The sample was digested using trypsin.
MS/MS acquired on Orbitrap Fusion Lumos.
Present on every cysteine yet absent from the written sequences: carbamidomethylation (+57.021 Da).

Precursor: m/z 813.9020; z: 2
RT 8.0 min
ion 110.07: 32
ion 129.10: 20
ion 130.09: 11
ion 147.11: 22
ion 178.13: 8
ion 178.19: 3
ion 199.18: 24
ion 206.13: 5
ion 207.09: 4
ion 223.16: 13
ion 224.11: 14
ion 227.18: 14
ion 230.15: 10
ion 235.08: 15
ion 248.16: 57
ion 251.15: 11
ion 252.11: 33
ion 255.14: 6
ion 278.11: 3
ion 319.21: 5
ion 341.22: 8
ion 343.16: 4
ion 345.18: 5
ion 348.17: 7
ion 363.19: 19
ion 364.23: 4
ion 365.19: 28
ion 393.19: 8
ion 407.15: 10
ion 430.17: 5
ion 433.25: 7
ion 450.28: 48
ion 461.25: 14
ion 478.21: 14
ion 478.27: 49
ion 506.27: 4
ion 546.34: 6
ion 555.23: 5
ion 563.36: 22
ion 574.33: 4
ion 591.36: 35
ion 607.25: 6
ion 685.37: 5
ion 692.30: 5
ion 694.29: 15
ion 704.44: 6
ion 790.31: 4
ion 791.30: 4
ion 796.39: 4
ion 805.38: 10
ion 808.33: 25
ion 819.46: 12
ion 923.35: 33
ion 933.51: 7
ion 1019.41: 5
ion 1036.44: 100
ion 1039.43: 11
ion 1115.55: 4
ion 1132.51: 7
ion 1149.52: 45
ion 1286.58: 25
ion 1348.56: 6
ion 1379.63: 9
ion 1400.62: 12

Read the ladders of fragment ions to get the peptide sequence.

In neutral form, the 2+ precursor at m/z 813.9020 has a mass of 1625.789 Da.

y ions read from the C-terminal end; the starting point is water plus a proton (19.018):
y1 147.11: +128.09 = K
y2 248.16: +101.05 = T
y3 363.19: +115.03 = D
y4 478.21: +115.02 = D
y5 607.25: +129.04 = E
y6 694.29: +87.04 = S
y7 808.33: +114.04 = N
y8 923.35: +115.02 = D
y9 1036.44: +113.09 = L/I
y10 1149.52: +113.08 = L/I
y11 1286.58: +137.06 = H
y12 1400.62: +114.04 = N
From the final y ion to the whole peptide (MH+): 226.18 = a gap consistent with L/I + L/I

b series from the N-terminal end, starting value H+ (1.007):
b2 227.18: +226.17 = a gap consistent with L/I + L/I
b3 341.22: +114.04 = N
b4 478.27: +137.05 = H
b5 591.36: +113.09 = L/I
b6 704.44: +113.08 = L/I
b7 819.46: +115.02 = D
b8 933.51: +114.05 = N
b(n) 1379.63: +446.12 = a stretch that the mass alone does not identify
From the final b ion to the whole peptide (MH+ minus water): 229.16 = a gap that may be K + T (this step gives no order)

The steps fix <226.17>NHLLDNSEDDTK, where a mass stands for residues that they leave open. Each L may be isoleucine.

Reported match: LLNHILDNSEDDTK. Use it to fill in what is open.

LL accounts for the 226.17 gap (calc. 226.168).
The whole peptide comes to 1625.790 Da, against 1625.789 measured.

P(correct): 99%
Annotated peaks: 1036.44 y9 | 248.16 y2 | 478.27 b4 | 450.28 a4 | 1149.52 y10 | 591.36 b5 | 923.35 y8 | 252.11 internal NH | 110.07 imm. H | 365.19 internal LNH | 1286.58 y11 | 808.33 y7 | 199.18 a2 | 563.36 a5 | 147.11 y1 | 129.10 y1-H2O | 363.19 y3 | 694.29 y6 | 461.25 b4-NH3 | 478.21 y4 | 227.18 b2 | 224.11 internal NH-CO | 223.16 internal HI-CO | 1400.62 y12 | 819.46 b7 | 251.15 internal HI | 130.09 y1-NH3 | 230.15 y2-H2O | 805.38 p-NH3++ | 1379.63 b12 | 341.22 b3 | 933.51 b8 | 704.44 b6 | 607.25 y5 | 1019.41 y9-NH3 | 345.18 y3-H2O | 692.30 y12-NH3++ | 790.31 y7-H2O | 364.23 internal HIL | 574.33 b5-NH3 | 791.30 y7-NH3 | 343.16 internal LDN